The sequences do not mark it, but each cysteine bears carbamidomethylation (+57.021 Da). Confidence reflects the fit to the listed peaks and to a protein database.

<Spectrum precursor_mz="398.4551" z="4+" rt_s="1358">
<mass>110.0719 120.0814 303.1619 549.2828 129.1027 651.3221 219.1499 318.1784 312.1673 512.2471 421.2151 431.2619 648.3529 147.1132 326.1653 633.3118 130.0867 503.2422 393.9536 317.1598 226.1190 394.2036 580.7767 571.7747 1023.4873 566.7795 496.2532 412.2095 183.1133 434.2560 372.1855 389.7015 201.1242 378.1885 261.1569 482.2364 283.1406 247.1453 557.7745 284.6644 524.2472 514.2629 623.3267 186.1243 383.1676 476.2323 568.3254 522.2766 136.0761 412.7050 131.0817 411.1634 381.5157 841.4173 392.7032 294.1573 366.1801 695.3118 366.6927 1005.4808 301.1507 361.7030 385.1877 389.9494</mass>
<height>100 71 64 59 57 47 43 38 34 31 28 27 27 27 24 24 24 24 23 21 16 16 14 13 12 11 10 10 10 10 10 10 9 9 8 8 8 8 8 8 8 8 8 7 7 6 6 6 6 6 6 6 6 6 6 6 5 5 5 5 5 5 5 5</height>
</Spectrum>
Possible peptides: {"EVREHVGTDHLGNK": "99%"}
Precursor mass error: +0.2 ppm
Share of listed intensity explained: 60%
Protein match: NADH dehydrogenase [ubiquinone] 1 alpha subcomplex assembly factor 2 (Ndufaf2, Q59J78)
Observed mass: 1589.791 Da
Peak annotations:
110.0719 imm. H
129.1027 y1-18
651.3221 b5
318.1784 y3
512.2471 b9^2
421.2151 y8^2
431.2619 y4
147.1132 y1
326.1653 b5^2
633.3118 b5-18
130.0867 y1-17
503.2422 b9-18^2
393.9536 p-18^4
317.1598 b5-18^2
394.2036 p-17^4
580.7767 b10^2
571.7747 b10-18^2
1023.4873 b9
496.2532 b4-18
412.2095 y8-18^2
201.1242 a2
261.1569 y2
482.2364 b13^3
284.6644 y5^2
514.2629 b4
623.3267 a5
568.3254 y5
522.2766 int VREH
131.0817 y2^2
411.1634 int GTDH
841.4173 y8
392.7032 y7^2
294.1573 int HVG
366.1801 int EHV
366.6927 b6-18^2
1005.4808 b9-18
301.1507 y3-17

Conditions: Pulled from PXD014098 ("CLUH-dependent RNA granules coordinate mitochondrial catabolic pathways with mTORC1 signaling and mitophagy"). The biological material was derived from Mus musculus. The sample: material: primary hepatocytes; genotype: liver-specific Cluh knockout. Cleavage enzyme: trypsin. MS/MS on Q Exactive, fragmentation by HCD.